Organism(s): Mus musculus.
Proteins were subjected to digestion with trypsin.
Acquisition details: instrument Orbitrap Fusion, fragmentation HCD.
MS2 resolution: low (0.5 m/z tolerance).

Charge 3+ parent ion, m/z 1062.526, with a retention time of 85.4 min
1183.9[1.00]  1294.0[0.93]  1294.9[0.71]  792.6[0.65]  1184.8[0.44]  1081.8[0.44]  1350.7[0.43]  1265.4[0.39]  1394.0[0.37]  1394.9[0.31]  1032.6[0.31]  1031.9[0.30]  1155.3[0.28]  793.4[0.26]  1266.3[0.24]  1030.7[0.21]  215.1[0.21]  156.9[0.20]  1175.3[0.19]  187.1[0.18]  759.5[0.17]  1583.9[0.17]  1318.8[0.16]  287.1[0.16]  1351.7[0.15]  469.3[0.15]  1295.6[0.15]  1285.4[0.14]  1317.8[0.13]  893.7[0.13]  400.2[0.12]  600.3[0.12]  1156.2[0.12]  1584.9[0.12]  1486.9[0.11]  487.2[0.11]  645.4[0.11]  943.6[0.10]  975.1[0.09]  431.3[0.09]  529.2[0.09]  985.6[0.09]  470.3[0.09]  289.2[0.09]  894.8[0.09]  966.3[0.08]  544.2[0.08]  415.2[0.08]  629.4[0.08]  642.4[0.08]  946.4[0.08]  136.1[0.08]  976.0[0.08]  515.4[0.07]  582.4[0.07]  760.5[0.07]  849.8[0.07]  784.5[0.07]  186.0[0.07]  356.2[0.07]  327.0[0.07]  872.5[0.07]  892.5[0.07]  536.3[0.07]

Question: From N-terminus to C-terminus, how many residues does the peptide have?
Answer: Residue count: 30.

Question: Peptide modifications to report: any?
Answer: None to report.

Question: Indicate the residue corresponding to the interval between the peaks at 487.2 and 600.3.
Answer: The peaks are 113.1 apart, matching leucine or isoleucine (L/I) with residue mass 113.1.

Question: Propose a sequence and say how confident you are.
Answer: ITGQSLGYGFVNYSDPNDADKAINTLNGLK - 0.99

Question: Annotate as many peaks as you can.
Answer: 136.1 imm Y; 187.1 a2; 215.1 b2; 400.2 b4; 431.3 y4; 469.3 b5-H2O; 487.2 b5; 536.3 y10++; 544.2 y5; 582.4 b6-H2O; 600.3 b6; 645.4 y6; 759.5 y7; 760.5 y7 isotope; 792.6 y15++; 849.8 y16++; 872.5 y8; 893.7 y17++; 943.6 y9; 975.1 y18++; 1031.9 y19++; 1081.8 y20++; 1155.3 y21++; 1183.9 y22++; 1265.4 y23++; 1294.0 y24++; 1350.7 y25++; 1394.0 y26++; 1486.9 y14; 1583.9 y15; 1584.9 y15 isotope

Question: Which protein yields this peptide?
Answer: ELAV-like protein 3 (Elavl3, Q60900), residues 75 to 104.

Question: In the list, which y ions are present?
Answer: y4, y5, y6, y7, y8, y9, y10, y14, y15, y16, y17, y18, y19, y20, y21, y22, y23, y24, y25 and y26.